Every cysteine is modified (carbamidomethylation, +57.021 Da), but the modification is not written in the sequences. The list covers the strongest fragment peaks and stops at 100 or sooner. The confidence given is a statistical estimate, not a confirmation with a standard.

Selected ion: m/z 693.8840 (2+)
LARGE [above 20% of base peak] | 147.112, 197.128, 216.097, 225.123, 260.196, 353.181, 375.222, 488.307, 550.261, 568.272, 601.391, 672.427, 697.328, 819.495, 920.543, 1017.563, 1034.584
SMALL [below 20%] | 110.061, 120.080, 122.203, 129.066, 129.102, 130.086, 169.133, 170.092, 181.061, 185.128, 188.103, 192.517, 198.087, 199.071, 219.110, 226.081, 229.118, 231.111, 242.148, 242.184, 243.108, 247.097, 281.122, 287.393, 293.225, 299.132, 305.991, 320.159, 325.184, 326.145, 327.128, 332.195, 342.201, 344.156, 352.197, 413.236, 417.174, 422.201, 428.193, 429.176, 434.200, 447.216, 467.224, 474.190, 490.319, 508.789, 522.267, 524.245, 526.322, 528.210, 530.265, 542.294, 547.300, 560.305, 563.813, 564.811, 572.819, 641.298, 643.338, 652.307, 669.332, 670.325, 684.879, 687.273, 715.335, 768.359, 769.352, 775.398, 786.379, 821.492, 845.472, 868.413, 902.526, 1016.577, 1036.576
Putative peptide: [-17.0265]-QIQNTFAILDLK, 99%
Modifications: cyclisation to pyroglutamate on the N-terminus | Monoisotopic mass: 1385.7555 Da | Precursor error: -1.5 ppm | Organism: Homo sapiens | Observed mass: 1385.753 Da
Interpreted peaks: 120.08 [immonium F], 129.10 [y(1)-H2O], 130.09 [y(1)-NH3], 147.11 [y(1)], 185.13 [internal-AI], 188.10 [internal-NT-CO], 197.13 [a(2)], 198.09 [internal-NT-H2O], 216.10 [internal-NT], 219.11 [internal-FA], 225.12 [b(2)], 229.12 [internal-LD], 242.15 [internal-IQ], 242.18 [y(2)-H2O], 243.11 [internal-QN], 260.20 [y(2)], 320.16 [internal-TFA], 325.18 [a(3)], 326.15 [internal-QNT-H2O], 332.20 [internal-FAI], 342.20 [internal-ILD], 344.16 [internal-QNT], 353.18 [b(3)], 375.22 [y(3)], 413.24 [internal-AILD], 434.20 [internal-NTFA], 467.22 [b(4)], 488.31 [y(4)], 508.79 [y(9)-H2O++], 550.26 [b(5)-H2O], 568.27 [b(5)], 572.82 [y(10)-H2O++], 601.39 [y(5)], 672.43 [y(6)], 684.88 [precursor-H2O++], 697.33 [b(6)-H2O], 715.34 [b(6)], 768.36 [b(7)-H2O], 769.35 [b(7)-NH3], 786.38 [b(7)], 819.50 [y(7)], 902.53 [y(8)-H2O], 920.54 [y(8)], 1016.58 [y(9)-H2O], 1017.56 [y(9)-NH3], 1034.58 [y(9)]

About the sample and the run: Taxonomy: Homo sapiens. Protease for the digest: trypsin. Fragmentation: HCD.